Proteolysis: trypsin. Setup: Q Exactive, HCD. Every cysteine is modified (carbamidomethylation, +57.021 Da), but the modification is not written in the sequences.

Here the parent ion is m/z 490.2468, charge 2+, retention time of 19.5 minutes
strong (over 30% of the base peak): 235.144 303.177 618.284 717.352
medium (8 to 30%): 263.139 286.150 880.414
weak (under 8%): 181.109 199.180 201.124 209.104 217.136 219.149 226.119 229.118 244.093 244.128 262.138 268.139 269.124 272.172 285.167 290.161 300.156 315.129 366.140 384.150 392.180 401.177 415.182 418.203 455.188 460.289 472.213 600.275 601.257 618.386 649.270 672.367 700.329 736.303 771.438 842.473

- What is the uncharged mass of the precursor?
  Subtract 1.00728 from the m/z and multiply the result by 2: 978.479 Da.

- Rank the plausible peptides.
  VYVEADQR
Assignment confidence: secure

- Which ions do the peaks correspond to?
  internal VE-CO (201.12), internal VE (229.12), a2 (235.14), internal DQ (244.09), b2 (263.14), y2-H2O (285.17), y2-NH3 (286.15), internal VEA (300.16), y2 (303.18), internal ADQ (315.13), internal YVE (392.18), y3-NH3 (401.18), internal VEAD (415.18), y3 (418.20), y4-NH3 (472.21), y5-H2O (600.28), y5-NH3 (601.26), y5 (618.28), y6-NH3 (700.33), y6 (717.35), y7 (880.41)